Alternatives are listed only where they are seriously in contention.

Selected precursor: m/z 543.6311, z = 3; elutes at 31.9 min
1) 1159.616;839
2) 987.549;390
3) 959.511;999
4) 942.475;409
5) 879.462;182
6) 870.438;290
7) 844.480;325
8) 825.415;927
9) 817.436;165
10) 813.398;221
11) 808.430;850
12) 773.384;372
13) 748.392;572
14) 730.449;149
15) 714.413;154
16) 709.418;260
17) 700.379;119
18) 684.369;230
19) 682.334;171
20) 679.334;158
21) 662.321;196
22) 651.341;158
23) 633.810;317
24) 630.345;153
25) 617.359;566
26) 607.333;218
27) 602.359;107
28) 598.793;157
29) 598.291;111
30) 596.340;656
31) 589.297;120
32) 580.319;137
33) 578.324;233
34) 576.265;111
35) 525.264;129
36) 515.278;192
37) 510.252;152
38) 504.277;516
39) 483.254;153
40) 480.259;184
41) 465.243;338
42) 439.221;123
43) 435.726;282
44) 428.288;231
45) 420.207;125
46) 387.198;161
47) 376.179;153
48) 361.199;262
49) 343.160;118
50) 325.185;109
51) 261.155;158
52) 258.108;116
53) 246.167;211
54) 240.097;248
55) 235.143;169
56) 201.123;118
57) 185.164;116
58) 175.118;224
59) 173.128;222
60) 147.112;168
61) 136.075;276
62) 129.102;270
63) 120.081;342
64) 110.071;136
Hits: {"EQIVSIDNIIKDNK": "very high"}
Modifications: none
Matched intensity: 31%
Bond coverage: 10 of 13
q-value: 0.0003
Measured neutral mass: 1627.871 Da
Order not shown by the fragments: E1-Q2, I3-V4, S5-I6
Annotated peaks:
129.10: y1-H2O
147.11: y1
240.10: b2-H2O
258.11: b2
261.16: y2
343.16: internal IDN
376.18: y3
480.26: y8(2+)
504.28: y4
580.32: y10(2+)
617.36: y5
730.45: y6
844.48: y7
942.48: y8-NH3
959.51: y8
1159.62: y10

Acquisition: The sample analysed here came from Polytomella sp. SAG 198.80. Digestion: trypsin. The instrument used was Q Exactive HF.